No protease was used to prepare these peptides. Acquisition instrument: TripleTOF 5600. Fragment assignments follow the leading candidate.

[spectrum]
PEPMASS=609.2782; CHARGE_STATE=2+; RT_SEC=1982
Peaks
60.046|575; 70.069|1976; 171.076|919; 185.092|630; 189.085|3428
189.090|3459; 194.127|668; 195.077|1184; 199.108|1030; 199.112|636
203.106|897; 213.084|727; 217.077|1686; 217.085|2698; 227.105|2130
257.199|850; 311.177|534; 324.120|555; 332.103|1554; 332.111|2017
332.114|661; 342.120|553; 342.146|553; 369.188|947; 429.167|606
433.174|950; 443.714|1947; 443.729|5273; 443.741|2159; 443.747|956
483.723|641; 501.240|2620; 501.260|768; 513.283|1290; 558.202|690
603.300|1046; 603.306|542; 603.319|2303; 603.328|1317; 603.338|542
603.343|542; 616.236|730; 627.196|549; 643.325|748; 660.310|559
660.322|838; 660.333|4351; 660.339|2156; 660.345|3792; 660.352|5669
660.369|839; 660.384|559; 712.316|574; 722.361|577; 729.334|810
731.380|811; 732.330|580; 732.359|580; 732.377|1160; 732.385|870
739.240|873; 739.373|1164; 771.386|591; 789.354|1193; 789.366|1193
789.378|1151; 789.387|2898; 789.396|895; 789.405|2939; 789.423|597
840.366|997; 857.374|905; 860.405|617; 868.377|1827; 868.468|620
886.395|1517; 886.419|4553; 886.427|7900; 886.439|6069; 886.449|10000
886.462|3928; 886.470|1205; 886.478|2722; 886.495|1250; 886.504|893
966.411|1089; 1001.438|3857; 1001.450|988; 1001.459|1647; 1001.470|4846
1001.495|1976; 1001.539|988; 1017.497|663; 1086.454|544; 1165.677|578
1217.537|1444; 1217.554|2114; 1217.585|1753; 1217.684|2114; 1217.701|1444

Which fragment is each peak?
603.328: y5 | 660.345: y6 +G | 789.387: y7 +E | 886.439: y8 +P | 443.729: y8^2 | 1001.470: y9 +D | 501.240: y9^2 | 217.085: b2 +SE | 332.111: b3 +D | 429.167: b4 +P | 558.202: b5 +E | 868.377: b8 +GPR | 643.325: y6-NH3 | 771.386: y7-H2O | 189.085: a2 | 1217.554: precursor

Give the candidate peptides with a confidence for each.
{"SEDPEGPRPSF": "near certain, 99%"}

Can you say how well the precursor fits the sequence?
Error +4.8 ppm vs. calculated m/z 609.2753.